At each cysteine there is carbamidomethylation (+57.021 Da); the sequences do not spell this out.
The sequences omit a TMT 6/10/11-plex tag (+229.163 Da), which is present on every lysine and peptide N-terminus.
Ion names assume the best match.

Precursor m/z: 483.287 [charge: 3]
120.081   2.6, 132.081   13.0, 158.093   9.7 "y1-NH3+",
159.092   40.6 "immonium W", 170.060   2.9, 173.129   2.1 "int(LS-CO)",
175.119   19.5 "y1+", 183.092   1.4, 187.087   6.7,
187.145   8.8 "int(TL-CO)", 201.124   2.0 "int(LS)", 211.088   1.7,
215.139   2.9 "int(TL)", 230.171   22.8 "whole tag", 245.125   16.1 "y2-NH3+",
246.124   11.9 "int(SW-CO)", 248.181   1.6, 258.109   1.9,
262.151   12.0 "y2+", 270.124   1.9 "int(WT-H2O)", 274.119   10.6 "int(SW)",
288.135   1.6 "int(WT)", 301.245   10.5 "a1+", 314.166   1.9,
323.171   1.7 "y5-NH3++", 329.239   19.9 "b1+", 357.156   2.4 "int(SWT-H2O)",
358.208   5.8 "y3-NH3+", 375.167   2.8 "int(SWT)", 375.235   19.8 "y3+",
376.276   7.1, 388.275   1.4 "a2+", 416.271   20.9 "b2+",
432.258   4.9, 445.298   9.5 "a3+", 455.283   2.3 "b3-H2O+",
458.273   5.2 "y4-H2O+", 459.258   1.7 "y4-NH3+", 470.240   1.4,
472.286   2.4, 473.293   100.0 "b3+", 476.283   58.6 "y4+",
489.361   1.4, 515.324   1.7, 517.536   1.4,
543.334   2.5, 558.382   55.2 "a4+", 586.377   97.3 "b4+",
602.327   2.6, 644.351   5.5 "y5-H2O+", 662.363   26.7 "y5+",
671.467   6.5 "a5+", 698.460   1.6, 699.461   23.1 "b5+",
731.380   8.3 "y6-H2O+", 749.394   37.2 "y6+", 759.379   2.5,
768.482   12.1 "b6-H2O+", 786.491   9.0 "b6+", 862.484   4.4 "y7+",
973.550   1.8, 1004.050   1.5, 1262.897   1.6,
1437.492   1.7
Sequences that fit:
  VSGLLSWTLSR (prob. 0.99)
PTMs: only the fixed ones
Matched intensity: 91%
Backbone bonds with an ion: 10 of 10
From protein: Cytosolic iron-sulfur assembly component 2A (CIAO2A, Q9H5X1)
Protein positions: 4-14
Species: Homo sapiens
Stretches of unproven order: none

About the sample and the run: The biological source of the sample is Homo sapiens. Experimental condition: material: lung tissue; clinical group: never-smoker lung adenocarcinoma without EGFR or ALK alteration; extract: tryptic peptides, high-pH reversed-phase fraction, global proteome; fraction: 7. Protein cleavage by trypsin. Which instrument and fragmentation? Q Exactive and HCD.